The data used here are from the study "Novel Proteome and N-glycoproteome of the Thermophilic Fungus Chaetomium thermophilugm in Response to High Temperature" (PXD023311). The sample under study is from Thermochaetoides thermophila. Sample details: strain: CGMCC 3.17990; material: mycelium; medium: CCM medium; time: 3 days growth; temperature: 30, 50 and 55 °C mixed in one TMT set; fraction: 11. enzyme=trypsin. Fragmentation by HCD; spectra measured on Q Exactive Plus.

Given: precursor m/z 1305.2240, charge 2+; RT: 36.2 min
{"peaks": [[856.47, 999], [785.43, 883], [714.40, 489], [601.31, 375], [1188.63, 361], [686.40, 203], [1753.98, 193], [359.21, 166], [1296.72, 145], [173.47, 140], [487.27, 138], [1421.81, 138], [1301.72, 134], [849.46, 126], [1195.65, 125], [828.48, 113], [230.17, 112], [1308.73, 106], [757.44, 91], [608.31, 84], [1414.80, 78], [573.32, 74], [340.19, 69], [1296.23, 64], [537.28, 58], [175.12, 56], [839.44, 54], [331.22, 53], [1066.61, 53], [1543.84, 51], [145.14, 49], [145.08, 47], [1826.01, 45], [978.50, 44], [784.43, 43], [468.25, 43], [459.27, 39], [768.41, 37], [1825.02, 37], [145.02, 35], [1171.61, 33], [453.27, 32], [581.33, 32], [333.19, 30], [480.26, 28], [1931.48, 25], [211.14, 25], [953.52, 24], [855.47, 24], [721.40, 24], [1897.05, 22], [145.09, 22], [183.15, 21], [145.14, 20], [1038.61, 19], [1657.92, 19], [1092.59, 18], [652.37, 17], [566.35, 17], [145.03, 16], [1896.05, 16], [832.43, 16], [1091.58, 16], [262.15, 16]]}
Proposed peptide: (+229.16)-EQNLAAPLEILPLEQIAGFASR, probability 99%
Mods: a TMT 6/10/11-plex tag on the N-terminus
Formula: C115[13C]4H194N29[15N]O35
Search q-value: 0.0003
Protein match: ABM domain-containing protein (CTHT_0020870, G0S3F9)
Protein's organism: Chaetomium thermophilum
Fragment annotation:
175.12: y1
262.15: y2
333.19: y3
480.26: y4
537.28: y5
608.31: y6
721.40: y7
849.46: y8
978.50: y9
1091.58: y10
1188.63: y11
1301.72: y12
1414.80: y13
1543.84: y14
1753.98: y16
1825.02: y17
1896.05: y18
359.21: b1
487.27: b2
601.31: b3
714.40: b4
785.43: b5
856.47: b6
953.52: b7
1066.61: b8
1195.65: b9
1308.73: b10
1421.81: b11
832.43: y8-NH3
1171.61: y11-NH3
768.41: b5-NH3
839.44: b6-NH3
331.22: a1
459.27: a2
573.32: a3
686.40: a4
757.44: a5
828.48: a6
1038.61: a8
1296.23: precursor-H2O^2
1296.72: precursor-NH3^2
183.15: internal PL-CO
211.14: internal PL
340.19: internal PLE
453.27: internal PLEI
468.25: internal PLEQ
566.35: internal PLEIL
581.33: internal PLEQI
652.37: internal PLEQIA
230.17: tag ion
1092.59: y10 iso1
1897.05: y18 iso1